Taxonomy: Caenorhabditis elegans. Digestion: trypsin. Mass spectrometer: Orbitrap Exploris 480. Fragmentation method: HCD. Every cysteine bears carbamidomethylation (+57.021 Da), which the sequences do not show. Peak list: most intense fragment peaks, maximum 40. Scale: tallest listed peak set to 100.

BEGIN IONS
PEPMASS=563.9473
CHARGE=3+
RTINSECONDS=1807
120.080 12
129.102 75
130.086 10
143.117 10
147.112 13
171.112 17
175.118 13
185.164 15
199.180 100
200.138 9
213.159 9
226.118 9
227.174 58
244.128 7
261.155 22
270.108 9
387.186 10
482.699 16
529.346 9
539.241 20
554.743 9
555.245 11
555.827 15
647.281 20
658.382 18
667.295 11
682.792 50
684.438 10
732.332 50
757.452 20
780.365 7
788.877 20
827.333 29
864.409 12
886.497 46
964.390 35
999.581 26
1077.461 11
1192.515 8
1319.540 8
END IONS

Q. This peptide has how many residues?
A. The peptide has 15 residues.

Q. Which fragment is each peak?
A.
129.102: y1-H2O
130.086: y1-NH3
143.117: internal VA-CO
147.112: y1
171.112: internal VA
185.164: internal LV-CO
199.180: a2
213.159: internal LV
227.174: b2
244.128: y2-NH3
261.155: y2
387.186: internal VATD
482.699: y8 2+
539.241: y9 2+
647.281: y11 2+
667.295: y6
682.792: y12 2+
732.332: y13 2+
780.365: y14-NH3 2+
788.877: y14 2+
827.333: y7
964.390: y8
1077.461: y9
1192.515: y10

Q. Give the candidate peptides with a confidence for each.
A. ILVATDIHCGYGENK
Probability correct: 99%